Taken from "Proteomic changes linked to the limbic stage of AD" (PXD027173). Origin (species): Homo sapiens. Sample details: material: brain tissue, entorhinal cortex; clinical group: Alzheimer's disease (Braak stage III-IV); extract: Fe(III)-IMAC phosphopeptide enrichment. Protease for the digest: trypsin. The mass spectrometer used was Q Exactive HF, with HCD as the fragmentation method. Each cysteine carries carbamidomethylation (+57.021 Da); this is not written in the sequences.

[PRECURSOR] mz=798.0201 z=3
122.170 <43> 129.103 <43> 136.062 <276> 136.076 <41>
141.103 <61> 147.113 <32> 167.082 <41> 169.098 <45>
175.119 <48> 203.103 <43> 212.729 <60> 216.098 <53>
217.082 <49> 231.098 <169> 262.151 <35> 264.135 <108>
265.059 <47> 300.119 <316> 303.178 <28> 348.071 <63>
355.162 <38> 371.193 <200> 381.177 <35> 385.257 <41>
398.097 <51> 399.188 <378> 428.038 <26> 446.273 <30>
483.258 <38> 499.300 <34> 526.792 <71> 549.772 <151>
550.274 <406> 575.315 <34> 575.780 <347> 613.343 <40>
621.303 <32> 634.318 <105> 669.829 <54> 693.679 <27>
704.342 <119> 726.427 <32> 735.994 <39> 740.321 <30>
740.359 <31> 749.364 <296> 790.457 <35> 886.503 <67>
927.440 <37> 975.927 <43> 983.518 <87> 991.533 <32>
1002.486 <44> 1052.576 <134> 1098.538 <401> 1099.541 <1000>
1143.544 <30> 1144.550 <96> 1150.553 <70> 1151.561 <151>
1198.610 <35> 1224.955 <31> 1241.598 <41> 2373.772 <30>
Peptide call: SEPEQQEGASAGAPS[+79.9663]PTLELASR, highly likely
Elemental formula: C95H155N28O42P | Calculated mass: 2391.0591 Da | Mass error: -8.6 ppm | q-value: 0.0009 | Source protein: BTB/POZ domain-containing protein KCTD12 (KCTD12, Q96CX2) | Protein positions: 162-184 | Protein's organism: Homo sapiens | Cleavage: one end was not made by the enzyme | Stretches of unproven order: S1-E2, P3-A13, P14-S15, P16-L18, L20-A21
Fragment matches:
y1	175.119
b2	217.082
y2	262.151
y4	446.273
y10-H3PO4++	526.792
y5	575.315
y10++	575.780
y8	886.503
y10-H3PO4	1052.576
y10	1150.553